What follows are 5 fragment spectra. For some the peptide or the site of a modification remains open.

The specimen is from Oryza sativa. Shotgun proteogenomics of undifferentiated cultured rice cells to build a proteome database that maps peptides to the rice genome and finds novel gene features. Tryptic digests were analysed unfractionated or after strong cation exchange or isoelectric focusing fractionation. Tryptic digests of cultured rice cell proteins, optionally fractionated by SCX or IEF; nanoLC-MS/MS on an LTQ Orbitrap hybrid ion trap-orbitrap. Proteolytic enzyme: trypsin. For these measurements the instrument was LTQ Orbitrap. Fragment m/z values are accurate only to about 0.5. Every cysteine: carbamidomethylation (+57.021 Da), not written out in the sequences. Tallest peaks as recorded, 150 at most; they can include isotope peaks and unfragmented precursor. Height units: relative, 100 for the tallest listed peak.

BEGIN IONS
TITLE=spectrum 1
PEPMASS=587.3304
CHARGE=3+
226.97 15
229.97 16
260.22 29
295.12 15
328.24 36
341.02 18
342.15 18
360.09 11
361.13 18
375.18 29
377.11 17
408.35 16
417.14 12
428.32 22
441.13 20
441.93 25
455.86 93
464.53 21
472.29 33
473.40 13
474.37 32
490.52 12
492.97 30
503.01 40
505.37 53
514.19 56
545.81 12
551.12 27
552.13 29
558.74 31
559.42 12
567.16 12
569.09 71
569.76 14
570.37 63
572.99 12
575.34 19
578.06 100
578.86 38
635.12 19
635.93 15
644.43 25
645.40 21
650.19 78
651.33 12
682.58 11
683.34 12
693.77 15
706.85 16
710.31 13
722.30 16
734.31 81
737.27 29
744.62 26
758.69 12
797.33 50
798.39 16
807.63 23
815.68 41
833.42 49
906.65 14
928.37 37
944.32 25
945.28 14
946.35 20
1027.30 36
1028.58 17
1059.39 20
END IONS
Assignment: ESNMKILEGIWKIAK
ID confidence: 0.75
What each peak is: 408.35 y7(2+), 492.97 b9-H2O(2+), 558.74 b10(2+), 650.19 y11(2+), 815.68 y7 or y14(2+)

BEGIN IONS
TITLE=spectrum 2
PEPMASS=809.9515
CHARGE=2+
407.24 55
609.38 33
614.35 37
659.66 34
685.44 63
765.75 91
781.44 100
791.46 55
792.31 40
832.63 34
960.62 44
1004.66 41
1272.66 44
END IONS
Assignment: EGFVLLQFAPAVATR
ID confidence: 0.90
Calculated mass: 1617.8879 Da | Error: +0.4 ppm
What each peak is: 614.35 y6, 659.66 b6, 685.44 y7, 832.63 y8, 960.62 y9, 1272.66 b12

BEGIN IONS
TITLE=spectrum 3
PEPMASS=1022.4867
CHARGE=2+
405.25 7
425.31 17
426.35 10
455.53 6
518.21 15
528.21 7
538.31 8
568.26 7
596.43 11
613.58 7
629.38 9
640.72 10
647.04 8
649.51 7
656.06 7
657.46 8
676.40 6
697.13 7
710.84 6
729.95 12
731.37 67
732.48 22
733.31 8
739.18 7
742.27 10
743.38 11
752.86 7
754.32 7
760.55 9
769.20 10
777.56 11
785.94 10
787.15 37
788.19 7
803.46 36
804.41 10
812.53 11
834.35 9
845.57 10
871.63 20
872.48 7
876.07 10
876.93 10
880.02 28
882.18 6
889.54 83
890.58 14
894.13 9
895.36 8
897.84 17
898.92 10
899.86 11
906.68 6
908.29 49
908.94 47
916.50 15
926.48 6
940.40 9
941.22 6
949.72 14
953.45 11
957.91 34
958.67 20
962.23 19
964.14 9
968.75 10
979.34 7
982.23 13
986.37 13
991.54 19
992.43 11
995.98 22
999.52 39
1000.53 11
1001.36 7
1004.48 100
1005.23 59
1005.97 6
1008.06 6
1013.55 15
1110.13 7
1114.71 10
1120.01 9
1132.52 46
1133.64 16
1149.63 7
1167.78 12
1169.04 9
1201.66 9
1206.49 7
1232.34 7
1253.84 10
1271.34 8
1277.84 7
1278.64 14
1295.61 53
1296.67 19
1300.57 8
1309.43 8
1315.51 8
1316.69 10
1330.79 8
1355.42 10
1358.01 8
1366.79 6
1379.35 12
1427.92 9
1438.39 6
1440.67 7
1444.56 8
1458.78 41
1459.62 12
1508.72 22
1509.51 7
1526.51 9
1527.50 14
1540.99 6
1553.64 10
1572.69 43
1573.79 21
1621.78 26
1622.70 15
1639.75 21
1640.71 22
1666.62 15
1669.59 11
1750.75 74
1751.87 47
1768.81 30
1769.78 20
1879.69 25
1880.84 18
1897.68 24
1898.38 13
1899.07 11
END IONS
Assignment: EVGWNYYDTIRELEEK
ID confidence: 0.99
Calculated mass: 2042.9585 Da | Error: +0.2 ppm
What each peak is: 405.25 y3, 518.21 y4, 568.26 b5-H2O, 729.95 y11(2+), 731.37 b6-H2O, 732.48 b6-H2O 13C, 787.15 y12(2+), 803.46 y6, 804.41 y6 13C, 880.02 y13(2+), 908.29 y14(2+), 916.50 y7, 957.91 y15(2+), 1013.55 parent-H2O(2+), 1132.52 y9, 1133.64 y9 13C, 1295.61 y10, 1296.67 y10 13C, 1440.67 y11-H2O, 1458.78 y11, 1459.62 y11 13C, 1508.72 b12-H2O, 1526.51 b12, 1572.69 y12, 1573.79 y12 13C, 1621.78 b13-H2O, 1639.75 b13, 1640.71 b13 13C, 1750.75 b14-H2O, 1751.87 b14-H2O 13C, 1768.81 b14, 1769.78 b14 13C

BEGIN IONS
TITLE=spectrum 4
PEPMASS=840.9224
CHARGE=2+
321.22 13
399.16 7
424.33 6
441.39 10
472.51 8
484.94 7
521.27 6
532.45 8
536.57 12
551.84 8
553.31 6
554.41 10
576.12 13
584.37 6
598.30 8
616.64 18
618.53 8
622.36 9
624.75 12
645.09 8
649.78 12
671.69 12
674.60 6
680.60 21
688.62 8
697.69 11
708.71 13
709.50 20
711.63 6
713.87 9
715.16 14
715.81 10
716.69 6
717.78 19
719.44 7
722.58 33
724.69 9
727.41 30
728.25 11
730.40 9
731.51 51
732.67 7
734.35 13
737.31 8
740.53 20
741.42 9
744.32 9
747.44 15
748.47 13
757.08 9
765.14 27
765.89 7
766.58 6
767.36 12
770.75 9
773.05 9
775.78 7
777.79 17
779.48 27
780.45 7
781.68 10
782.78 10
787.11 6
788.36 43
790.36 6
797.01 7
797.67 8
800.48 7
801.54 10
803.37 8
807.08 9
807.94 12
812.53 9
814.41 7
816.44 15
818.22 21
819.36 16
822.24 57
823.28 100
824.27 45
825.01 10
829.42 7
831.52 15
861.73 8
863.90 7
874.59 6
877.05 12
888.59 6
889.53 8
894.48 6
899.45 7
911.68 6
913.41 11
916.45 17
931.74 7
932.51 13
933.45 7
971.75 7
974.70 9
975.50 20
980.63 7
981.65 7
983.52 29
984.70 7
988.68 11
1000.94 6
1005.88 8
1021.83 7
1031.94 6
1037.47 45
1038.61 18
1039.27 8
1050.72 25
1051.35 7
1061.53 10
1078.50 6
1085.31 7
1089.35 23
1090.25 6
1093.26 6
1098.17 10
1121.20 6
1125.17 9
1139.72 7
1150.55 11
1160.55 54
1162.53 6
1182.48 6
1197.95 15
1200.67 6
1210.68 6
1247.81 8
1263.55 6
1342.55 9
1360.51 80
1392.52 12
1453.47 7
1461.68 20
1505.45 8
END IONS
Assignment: none found

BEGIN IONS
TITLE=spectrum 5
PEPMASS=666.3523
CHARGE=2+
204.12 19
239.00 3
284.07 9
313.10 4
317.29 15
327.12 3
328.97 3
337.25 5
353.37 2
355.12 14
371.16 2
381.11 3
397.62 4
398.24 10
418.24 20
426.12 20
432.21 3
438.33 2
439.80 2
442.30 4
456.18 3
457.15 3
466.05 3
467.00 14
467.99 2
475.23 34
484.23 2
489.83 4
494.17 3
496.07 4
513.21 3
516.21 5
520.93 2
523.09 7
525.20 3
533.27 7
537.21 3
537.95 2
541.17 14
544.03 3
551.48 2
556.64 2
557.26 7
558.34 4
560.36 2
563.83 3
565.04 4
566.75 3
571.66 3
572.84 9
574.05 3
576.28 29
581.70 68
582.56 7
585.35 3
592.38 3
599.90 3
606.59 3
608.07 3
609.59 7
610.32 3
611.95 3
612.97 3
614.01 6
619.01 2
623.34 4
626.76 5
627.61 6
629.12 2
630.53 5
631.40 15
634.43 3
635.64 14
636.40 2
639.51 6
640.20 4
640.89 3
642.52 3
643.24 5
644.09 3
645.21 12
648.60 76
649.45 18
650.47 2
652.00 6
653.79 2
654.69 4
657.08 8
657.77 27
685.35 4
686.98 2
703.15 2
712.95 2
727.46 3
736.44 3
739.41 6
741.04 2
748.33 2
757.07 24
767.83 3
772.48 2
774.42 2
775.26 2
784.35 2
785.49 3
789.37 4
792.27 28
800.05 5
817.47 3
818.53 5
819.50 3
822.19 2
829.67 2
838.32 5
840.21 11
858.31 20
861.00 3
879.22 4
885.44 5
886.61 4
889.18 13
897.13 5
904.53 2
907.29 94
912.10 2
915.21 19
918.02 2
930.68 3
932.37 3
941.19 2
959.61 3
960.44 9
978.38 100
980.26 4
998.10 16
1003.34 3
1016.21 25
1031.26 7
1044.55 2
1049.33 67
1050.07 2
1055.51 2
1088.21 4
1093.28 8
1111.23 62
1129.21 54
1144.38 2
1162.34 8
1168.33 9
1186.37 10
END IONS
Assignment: no confident match